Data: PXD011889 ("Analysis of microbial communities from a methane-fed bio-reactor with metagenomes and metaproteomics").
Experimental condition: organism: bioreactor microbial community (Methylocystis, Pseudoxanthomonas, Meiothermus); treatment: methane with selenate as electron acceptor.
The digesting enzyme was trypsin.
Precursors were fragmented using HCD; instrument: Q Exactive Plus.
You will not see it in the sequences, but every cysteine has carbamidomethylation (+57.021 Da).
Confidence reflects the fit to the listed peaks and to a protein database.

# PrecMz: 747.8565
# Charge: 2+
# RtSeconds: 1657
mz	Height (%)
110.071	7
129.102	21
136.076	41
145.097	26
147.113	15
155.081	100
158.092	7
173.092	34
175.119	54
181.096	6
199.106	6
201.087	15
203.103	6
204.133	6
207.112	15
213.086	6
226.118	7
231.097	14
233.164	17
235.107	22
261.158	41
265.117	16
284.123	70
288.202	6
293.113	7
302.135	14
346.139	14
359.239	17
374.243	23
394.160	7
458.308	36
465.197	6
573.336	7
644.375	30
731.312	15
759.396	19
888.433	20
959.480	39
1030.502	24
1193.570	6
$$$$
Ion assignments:
ion	m/z
y1	175.119
y2	288.202
y3	359.239
y4	458.308
y5	573.336
y6	644.375
y7	759.396
y8	888.433
y9	959.480
y10	1030.502
y11	1193.570
b2	173.092
b3	302.135
b4	465.197
y1-NH3	158.092
b2-H2O	155.081
b3-H2O	284.123
a2	145.097
int(AE)	201.087
int(TE-CO)	203.103
int(YA-CO)	207.112
int(TE-H2O)	213.086
int(TE)	231.097
int(YA)	235.107
int(EY-CO)	265.117
int(EY)	293.113
int(TEY)	394.160
Imm-Y	136.076
Hits: {"ATEYAAEDADVALR": 0.99}
Modified residues: none
Theoretical neutral mass: 1493.6998 Da
Cleavages seen: 12 of 13
Order not fixed by the main ion series: A1-T2